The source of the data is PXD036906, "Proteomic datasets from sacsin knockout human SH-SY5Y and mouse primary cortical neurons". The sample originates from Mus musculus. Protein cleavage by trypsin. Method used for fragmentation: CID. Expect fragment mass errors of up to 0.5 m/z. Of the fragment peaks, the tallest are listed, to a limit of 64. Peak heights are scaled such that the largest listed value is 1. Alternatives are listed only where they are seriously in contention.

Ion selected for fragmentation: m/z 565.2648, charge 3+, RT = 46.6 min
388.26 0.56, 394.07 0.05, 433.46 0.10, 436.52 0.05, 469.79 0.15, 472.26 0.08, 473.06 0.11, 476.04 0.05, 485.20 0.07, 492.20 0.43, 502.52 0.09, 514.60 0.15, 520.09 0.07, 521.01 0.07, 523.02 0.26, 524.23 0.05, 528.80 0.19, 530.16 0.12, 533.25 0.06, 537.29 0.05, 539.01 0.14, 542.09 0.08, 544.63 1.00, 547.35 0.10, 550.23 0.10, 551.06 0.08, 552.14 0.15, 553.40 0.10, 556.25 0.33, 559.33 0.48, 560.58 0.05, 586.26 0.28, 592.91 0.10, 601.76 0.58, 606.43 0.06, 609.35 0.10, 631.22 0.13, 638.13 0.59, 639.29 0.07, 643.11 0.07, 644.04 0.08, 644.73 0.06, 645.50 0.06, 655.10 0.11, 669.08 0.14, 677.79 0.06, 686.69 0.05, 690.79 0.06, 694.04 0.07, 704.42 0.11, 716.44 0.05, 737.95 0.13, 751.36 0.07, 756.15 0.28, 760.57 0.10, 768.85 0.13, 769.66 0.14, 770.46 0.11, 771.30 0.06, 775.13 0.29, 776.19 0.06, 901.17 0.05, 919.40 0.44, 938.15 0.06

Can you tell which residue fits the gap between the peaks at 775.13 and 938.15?
The difference is 163.02, which corresponds to tyrosine (Y), residue mass 163.06.

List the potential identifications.
[TMT6plex]-FDYTYHDNSFR
Certainty: almost certain

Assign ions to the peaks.
638.13 (y5) | 601.76 (y9++) | 388.26 (y6++) | 559.33 (parent-H2O+++) | 919.40 (b5) | 492.20 (b2) | 775.13 (y6) | 586.26 (b7++) | 756.15 (b4) | 523.02 (y4) | 528.80 (b6++) | 469.79 (y7++) | 655.10 (b3) | 639.29 (y5 isotope) | 643.11 (b8++) | 776.19 (y6 isotope) | 938.15 (y7) | 686.69 (b9++)

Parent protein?
Teneurin-2 (Tenm2, Q9WTS5), residues 2079 to 2089.